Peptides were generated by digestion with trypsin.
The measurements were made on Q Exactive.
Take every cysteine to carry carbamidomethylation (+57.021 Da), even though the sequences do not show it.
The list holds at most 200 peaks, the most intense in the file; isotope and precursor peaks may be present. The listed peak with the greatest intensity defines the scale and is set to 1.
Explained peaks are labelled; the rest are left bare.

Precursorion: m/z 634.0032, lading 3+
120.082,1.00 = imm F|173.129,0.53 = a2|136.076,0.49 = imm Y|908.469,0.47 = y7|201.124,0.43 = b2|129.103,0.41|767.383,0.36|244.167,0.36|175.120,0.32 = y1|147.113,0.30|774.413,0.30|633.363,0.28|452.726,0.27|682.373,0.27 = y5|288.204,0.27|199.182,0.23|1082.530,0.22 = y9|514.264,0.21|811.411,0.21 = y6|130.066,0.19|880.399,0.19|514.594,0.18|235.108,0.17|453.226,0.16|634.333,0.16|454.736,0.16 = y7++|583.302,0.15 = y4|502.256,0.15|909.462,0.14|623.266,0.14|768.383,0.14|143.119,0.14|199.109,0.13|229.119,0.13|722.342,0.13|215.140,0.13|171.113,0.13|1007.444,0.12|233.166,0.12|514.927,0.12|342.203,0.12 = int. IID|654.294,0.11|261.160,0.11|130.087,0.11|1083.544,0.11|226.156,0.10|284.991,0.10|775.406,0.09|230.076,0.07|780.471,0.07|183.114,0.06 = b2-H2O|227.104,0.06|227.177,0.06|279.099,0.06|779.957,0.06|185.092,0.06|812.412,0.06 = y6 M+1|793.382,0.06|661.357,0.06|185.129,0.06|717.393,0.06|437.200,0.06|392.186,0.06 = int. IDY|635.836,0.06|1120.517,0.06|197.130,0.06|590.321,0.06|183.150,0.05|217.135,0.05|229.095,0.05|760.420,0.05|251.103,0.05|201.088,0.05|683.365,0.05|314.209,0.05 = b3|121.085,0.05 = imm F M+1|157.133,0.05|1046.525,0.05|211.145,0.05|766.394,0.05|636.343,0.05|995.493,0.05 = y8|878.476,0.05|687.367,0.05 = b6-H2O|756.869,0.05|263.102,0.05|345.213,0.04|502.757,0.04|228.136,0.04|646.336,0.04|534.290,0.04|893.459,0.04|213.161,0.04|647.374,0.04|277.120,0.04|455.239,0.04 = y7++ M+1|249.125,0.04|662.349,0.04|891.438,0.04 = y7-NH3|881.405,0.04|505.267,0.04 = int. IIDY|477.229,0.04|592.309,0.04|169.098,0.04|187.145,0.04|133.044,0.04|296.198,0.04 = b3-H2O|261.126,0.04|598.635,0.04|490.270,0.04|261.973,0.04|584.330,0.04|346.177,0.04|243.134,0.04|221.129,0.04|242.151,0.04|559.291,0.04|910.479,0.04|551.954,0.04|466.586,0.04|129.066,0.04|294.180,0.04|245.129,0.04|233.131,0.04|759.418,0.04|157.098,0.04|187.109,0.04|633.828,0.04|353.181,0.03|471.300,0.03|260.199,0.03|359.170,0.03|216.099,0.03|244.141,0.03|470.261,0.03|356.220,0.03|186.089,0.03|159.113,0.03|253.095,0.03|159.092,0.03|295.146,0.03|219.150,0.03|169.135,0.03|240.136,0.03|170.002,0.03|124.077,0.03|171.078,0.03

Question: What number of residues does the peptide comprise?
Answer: 16 residues long.

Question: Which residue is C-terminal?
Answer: R, arginine.

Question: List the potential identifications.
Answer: TVIIDYLSSPEVNFFR
Estimated probability: 99%

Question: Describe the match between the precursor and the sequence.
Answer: Expected m/z 633.9999; deviation +5.2 ppm.

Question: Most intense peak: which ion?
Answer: The peak at m/z 120.082 is the ion imm F, which here means the immonium ion of phenylalanine.